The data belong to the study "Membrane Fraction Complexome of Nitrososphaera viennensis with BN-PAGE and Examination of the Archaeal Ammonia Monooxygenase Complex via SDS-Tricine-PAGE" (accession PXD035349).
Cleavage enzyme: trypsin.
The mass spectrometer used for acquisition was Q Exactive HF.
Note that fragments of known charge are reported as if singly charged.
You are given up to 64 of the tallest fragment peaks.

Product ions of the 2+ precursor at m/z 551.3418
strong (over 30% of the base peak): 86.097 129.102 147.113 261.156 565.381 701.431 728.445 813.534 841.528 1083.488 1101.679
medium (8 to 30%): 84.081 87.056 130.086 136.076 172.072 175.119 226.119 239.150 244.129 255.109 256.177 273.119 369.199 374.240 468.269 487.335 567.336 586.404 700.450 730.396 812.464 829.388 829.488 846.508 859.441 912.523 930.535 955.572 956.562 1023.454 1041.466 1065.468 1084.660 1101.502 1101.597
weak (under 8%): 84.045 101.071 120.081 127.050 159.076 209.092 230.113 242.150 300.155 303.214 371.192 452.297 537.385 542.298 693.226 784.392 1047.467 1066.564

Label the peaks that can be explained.
  84.081 immonium K-NH3
  86.097 immonium L/I
  87.056 immonium N
  129.102 y1-H2O
  130.086 y1-NH3
  136.076 immonium Y
  147.113 y1
  239.150 b2-NH3
  244.129 y2-NH3
  256.177 b2
  261.156 y2
  374.240 y3
  452.297 b4
  537.385 a5
  565.381 b5
  700.450 a6
  728.445 b6
  813.534 a7
  829.488 y7-NH3
  841.528 b7
  846.508 y7
  955.572 b8
  1101.679 p

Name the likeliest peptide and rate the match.
VRPVLYINK
How sure: firm

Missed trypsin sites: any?
None present.

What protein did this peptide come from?
Elongation factor 2 (fusA, A0A060HQK7), residues 171 to 179.

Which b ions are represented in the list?
b2, b4, b5, b6, b7 and b8.